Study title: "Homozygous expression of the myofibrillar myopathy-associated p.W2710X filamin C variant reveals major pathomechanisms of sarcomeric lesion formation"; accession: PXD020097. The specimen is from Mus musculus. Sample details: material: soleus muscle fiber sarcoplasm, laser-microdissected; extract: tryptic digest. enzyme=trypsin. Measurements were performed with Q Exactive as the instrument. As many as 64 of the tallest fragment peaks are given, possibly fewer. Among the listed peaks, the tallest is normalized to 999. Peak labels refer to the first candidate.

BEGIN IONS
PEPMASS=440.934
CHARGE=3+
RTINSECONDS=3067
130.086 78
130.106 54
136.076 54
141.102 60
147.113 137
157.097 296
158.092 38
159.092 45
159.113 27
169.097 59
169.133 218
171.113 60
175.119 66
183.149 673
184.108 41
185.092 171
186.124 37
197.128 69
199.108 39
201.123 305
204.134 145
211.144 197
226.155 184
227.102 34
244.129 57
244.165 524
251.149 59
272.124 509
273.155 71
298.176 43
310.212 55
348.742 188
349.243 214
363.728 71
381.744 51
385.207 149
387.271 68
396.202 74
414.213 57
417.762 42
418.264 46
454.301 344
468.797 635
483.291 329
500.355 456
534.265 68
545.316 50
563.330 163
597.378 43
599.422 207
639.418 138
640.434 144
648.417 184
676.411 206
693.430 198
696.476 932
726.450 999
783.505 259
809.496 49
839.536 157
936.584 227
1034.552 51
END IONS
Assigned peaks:
147.113 y1 +K
244.165 y2 +P
454.301 y4 +PL
639.418 y6 +GK
726.450 y7 +S
363.728 y7²⁺
839.536 y8 +I
936.584 y9 +P
468.797 y9²⁺
157.097 b1 +[Carbamidomethyl]-V
272.124 b2 +D
385.207 b3 +I
130.086 y1-NH3
226.155 y2-H2O
244.129 a2
273.155 internal SGK
298.176 internal PIS
483.291 internal PISGK
Candidate sequences:
* [Carbamidomethyl]-VDIPISGKPLPK (85%)
Modifications: carbamidomethylation on the N-terminus; Formula: C61H105N15O17; Monoisotopic mass: 1319.7813 Da; Backbone bonds with an ion: 9 of 11; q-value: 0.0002; Taxon: Mus musculus; Order not shown by the fragments: G7-K8, P9-L10